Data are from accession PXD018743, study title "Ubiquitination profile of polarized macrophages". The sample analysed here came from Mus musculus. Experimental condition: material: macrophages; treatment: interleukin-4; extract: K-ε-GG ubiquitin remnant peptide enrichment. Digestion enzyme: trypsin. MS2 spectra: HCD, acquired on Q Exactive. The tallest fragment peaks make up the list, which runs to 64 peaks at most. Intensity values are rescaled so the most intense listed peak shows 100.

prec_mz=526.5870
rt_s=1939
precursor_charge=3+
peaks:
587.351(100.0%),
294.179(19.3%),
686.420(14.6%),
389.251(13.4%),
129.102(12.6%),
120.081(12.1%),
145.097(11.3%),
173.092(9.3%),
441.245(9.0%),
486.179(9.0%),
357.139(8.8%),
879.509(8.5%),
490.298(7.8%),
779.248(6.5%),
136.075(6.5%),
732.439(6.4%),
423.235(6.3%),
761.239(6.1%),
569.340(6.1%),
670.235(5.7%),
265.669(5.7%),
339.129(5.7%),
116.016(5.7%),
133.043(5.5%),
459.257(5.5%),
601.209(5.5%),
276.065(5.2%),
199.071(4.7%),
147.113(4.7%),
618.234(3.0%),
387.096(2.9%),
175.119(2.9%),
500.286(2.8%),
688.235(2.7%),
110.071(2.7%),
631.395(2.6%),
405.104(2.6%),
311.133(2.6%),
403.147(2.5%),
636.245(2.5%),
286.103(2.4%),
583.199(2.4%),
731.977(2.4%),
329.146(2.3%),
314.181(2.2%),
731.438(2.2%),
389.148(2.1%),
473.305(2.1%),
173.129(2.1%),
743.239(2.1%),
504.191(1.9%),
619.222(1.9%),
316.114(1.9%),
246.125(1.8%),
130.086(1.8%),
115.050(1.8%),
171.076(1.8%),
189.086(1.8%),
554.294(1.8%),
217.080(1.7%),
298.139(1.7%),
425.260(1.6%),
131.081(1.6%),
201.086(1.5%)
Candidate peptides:
  ESSAEDC[Carbamidomethyl]IVPTK[GG]K: 0.99
Modified residues: carbamidomethylation on C7 and a diglycine remnant of ubiquitin on K12 | Elemental formula: C64H108N18O26S | Theoretical neutral mass: 1576.7403 Da | Share of listed intensity explained: 69% | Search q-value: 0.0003 | Measured neutral mass: 1576.739 Da | Stretches of unproven order: E1-S2, S3-E5
What each peak is:
587.351  y4
294.179  y4 2+
686.420  y5
389.251  y2
129.102  y1-H2O
173.092  int(AE-CO)
441.245  int(PTK[GG])
486.179  b5-H2O
357.139  b4-H2O
490.298  y3
779.248  b7
423.235  int(PTK[GG]-H2O)
761.239  b7-H2O
569.340  y4-H2O
133.043  Imm-C(cam)
601.209  b6-H2O
276.065  int(DC[Carbamidomethyl])
199.071  b2-H2O
147.113  y1
387.096  int(EDC[Carbamidomethyl]-H2O)
405.104  int(EDC[Carbamidomethyl])
403.147  int(SAED)
286.103  b3-H2O
389.148  int(DC[Carbamidomethyl]I)
504.191  b5
619.222  b6
316.114  int(AED)
130.086  y1-NH3
189.086  a2
217.080  b2
201.086  int(AE)